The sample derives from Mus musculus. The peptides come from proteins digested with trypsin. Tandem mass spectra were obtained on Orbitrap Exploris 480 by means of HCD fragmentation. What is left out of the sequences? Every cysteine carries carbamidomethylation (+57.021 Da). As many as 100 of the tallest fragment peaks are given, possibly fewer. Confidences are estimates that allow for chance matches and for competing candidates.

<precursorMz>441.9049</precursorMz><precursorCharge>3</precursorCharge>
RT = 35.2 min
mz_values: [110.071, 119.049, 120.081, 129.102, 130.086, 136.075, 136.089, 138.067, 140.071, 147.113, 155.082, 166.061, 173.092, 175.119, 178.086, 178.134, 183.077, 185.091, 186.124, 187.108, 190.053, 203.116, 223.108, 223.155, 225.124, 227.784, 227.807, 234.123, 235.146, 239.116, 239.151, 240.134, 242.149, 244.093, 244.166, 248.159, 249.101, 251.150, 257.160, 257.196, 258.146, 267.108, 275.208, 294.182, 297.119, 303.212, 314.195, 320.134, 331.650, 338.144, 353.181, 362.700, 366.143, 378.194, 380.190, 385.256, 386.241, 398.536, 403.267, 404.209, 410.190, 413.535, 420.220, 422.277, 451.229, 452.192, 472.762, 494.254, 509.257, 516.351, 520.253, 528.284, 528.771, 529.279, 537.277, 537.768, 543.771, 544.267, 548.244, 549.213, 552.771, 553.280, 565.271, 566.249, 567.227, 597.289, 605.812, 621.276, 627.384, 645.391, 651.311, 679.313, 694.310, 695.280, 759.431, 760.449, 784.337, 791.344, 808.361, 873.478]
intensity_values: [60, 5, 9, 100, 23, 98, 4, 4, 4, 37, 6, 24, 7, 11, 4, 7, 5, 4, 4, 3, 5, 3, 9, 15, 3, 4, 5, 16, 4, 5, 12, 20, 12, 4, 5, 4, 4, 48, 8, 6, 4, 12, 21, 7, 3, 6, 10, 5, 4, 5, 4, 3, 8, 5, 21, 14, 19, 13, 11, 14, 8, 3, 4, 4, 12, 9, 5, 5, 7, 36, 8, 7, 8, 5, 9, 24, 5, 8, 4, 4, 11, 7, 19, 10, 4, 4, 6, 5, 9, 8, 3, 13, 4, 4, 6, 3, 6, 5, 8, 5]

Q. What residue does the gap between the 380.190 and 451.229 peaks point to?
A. gap=71.039; residue=alanine (A); residue mass=71.037

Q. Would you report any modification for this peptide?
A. No modifications to list.

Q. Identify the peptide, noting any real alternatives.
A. {"LHEANNELQKK": "99%"}

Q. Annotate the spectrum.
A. 110.071 is imm(H), 129.102 is y1-H2O+, 130.086 is y1-NH3+, 147.113 is y1+, 223.155 is a2+, 251.150 is b2+, 257.196 is y2-H2O+, 275.208 is y2+, 314.195 is y5-H2O++, 320.134 is internal-HEA-H2O, 331.650 is b6-NH3++, 338.144 is internal-HEA, 380.190 is b3+, 385.256 is y3-H2O+, 386.241 is y3-NH3+, 403.267 is y3+, 404.209 is y10+++, 451.229 is b4+, 472.762 is y8++, 516.351 is y4+, 528.284 is y9-H2O++, 528.771 is y9-NH3++, 537.277 is y9++, 548.244 is b5-NH3+, 565.271 is b5+, 597.289 is y10-NH3++, 605.812 is y10++, 627.384 is y5-H2O+, 645.391 is y5+, 679.313 is b6+, 759.431 is y6+, 808.361 is b7+, 873.478 is y7+